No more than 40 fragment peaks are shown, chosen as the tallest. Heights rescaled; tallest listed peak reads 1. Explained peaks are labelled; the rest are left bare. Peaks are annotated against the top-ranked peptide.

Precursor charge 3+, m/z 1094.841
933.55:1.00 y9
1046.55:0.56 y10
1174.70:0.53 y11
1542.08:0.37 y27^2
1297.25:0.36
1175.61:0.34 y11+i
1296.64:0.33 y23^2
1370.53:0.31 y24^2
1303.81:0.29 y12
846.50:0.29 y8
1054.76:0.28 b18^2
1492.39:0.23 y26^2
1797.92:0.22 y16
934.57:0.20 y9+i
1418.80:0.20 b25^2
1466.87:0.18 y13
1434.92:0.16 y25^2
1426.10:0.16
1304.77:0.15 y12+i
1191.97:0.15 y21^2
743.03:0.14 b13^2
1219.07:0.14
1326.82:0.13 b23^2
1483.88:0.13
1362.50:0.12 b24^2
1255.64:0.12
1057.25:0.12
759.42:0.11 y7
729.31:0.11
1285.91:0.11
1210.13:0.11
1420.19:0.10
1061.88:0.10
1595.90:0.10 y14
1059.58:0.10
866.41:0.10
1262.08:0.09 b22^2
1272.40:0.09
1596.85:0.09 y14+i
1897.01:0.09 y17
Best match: AKVDEFPLC[+57.0215]GHMVSDEYEQLSSEALEAAR with an M+1 precursor
Probability correct: 35%
Lower-ranked matches: AKVDEFPLC[+57.0215]GHMVSDEYEQ[+0.9840]LSSEALEAAR [5%]; other [60%]
Either deamidation, or the instrument picked a heavier isotope.
Precursor neutral mass: 3281.501 Da (M+1 peak)

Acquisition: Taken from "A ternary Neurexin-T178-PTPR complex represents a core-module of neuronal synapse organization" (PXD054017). Species in the dataset: Mus musculus and Rattus norvegicus. Conditions of this sample: material: brain membrane fraction; treatment: affinity purification with anti-GBRG2; method: Orbitrap Elite, CID top10. Enzyme: trypsin. Fragment m/z values are accurate only to about 0.5.